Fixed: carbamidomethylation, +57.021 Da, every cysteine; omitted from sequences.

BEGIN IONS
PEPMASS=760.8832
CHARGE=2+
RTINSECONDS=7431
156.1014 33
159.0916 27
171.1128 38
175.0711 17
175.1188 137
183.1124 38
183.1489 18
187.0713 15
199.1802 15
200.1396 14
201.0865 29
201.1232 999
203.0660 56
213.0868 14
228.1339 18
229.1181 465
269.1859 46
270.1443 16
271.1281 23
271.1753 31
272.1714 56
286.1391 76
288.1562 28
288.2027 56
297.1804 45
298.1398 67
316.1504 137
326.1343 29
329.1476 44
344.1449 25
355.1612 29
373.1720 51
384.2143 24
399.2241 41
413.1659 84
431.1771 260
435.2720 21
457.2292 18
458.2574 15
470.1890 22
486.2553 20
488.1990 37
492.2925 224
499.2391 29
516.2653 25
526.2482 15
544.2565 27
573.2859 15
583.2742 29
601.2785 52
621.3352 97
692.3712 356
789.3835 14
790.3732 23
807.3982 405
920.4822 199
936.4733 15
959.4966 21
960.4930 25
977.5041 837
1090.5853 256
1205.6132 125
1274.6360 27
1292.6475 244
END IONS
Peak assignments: y1 at 175.1188 | y2 at 288.2027 | y3 at 435.2720 | y4 at 492.2925 | y5 at 621.3352 | y6 at 692.3712 | y7 at 807.3982 | y8 at 920.4822 | y9 at 977.5041 | y10 at 1090.5853 | y11 at 1205.6132 | y12 at 1292.6475 | b2 at 229.1181 | b3 at 316.1504 | b4 at 431.1771 | b5 at 544.2565 | b6 at 601.2785 | y2-NH3 at 271.1753 | y7-H2O at 789.3835 | y7-NH3 at 790.3732 | y9-H2O at 959.4966 | y12-H2O at 1274.6360 | b3-H2O at 298.1398 | b4-H2O at 413.1659 | b5-H2O at 526.2482 | b6-H2O at 583.2742 | a2 at 201.1232 | a3 at 288.1562 | a5 at 516.2653 | a6 at 573.2859 | int LG at 171.1128 | int SD-CO at 175.0711 | int DA at 187.0713 | int AE at 201.0865 | int SD at 203.0660 | int DLG at 286.1391 | int SDLG at 373.1720 | int DLGL at 399.2241 | y9-H2O M+1 at 960.4930
Likeliest peptide: DISDLGLDAEGFLR [99%]
Modified residues: none; Chemical formula: C66H105N17O24; Theoretical neutral mass: 1519.7518 Da; Explained intensity: 89%; Cleavages seen: 12 of 13; From protein: 2`,3`-cyclic-nucleotide 2`-phosphodiesterase, putative (SPO3542, Q5LMM1); Neutral mass: 1519.752 Da; Residues whose order the peaks leave open: D1-I2

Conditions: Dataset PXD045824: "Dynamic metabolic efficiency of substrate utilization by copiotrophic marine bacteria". Species in the dataset: Alteromonas macleodii and Ruegeria pomeroyi DSS-3. The proteins had been digested by trypsin. Instrument for these spectra: Orbitrap Fusion.